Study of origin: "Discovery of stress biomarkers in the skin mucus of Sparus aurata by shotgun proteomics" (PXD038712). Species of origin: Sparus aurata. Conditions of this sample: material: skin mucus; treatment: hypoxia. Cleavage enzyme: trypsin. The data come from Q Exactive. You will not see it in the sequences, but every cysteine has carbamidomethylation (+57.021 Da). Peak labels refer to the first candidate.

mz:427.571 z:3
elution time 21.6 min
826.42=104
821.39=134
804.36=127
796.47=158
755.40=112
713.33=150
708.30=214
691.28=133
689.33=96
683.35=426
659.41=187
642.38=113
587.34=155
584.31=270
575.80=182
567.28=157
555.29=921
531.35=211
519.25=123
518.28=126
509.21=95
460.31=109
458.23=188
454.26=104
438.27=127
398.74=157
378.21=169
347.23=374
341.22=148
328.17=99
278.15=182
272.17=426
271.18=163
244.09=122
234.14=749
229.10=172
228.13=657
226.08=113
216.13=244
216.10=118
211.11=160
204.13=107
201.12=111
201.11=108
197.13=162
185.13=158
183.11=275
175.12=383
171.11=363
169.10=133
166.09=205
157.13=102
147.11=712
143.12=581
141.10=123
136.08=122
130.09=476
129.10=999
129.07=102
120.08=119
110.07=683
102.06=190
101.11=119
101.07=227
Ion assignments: 147.11 = y1 +K; 234.14 = y2 +S; 347.23 = y3 +L; 460.31 = y4 +I; 531.35 = y5 +A; 659.41 = y6 +Q; 796.47 = y7 +H; 398.74 = y7++; 584.31 = y10++ +NEQ; 228.13 = b2 +LN; 821.39 = b7; 129.10 = y1-H2O; 130.09 = y1-NH3; 216.13 = y2-H2O; 642.38 = y6-NH3; 454.26 = y8-NH3++; 518.28 = y9-H2O++; 575.80 = y10-NH3++; 211.11 = b2-NH3; 804.36 = b7-NH3; 509.21 = NEQH internal; 101.07 = imm. Q; 101.11 = imm. K; 102.06 = imm. E; 110.07 = imm. H
Suggested sequence: LNEQHQAILSK [99%]
Mods: none; Bonds covered: 9 of 10; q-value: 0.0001; Residues whose order the peaks leave open: E3-Q4